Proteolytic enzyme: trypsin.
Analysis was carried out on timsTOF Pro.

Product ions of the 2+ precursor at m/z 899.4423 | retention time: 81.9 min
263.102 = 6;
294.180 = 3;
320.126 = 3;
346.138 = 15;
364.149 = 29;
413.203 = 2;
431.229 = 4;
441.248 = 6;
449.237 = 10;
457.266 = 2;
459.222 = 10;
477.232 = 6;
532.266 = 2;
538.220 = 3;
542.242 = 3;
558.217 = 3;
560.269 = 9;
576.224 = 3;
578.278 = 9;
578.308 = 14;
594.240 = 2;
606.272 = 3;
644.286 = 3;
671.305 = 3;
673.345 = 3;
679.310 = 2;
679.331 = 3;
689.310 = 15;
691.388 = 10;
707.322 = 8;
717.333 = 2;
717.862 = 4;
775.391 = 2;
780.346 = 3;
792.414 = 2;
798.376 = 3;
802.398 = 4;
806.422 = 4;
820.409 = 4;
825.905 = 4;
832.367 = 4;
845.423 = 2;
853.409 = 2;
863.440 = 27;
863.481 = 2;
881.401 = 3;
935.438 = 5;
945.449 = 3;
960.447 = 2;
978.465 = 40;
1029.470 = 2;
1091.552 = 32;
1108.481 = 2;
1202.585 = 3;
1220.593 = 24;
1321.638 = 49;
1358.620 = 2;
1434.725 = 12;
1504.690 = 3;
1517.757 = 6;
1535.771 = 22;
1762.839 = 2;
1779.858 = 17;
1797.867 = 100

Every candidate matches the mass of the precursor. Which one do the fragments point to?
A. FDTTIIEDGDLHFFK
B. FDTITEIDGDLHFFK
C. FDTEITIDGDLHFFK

Final answer: B, FDTITEIDGDLHFFK. Matches among the b and y ions: 19 for A, 23 for B and 20 for C.

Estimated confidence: 0.99
Marked peaks: 1797.87 = parent+ | 1321.64 = y11+ | 978.47 = y8+ | 1091.55 = y9+ | 364.15 = b3+ | 863.44 = y7+ | 1220.59 = y10+ | 1535.77 = y13+ | 346.14 = b3-H2O+ | 689.31 = b6-H2O+ | 578.31 = y4+ | 1434.73 = y12+ | 459.22 = b4-H2O+ | 449.24 = a4+ | 691.39 = y5+ | 578.28 = b5+ | 560.27 = b5-H2O+ | 707.32 = b6+ | 441.25 = y3+ | 1517.76 = y13-H2O+ | 263.10 = b2+ | 477.23 = b4+ | 935.44 = b8+ | 825.91 = y14++ | 806.42 = y6+ | 717.86 = y12++ | 820.41 = b7+ | 802.40 = b7-H2O+ | 1202.59 = y10-H2O+ | 294.18 = y2+ | 679.33 = a6+ | 1504.69 = b13+ | 792.41 = a7+ | 960.45 = y8-H2O+ | 845.42 = y7-H2O+ | 457.27 = internal ITEI | 679.31 = b12++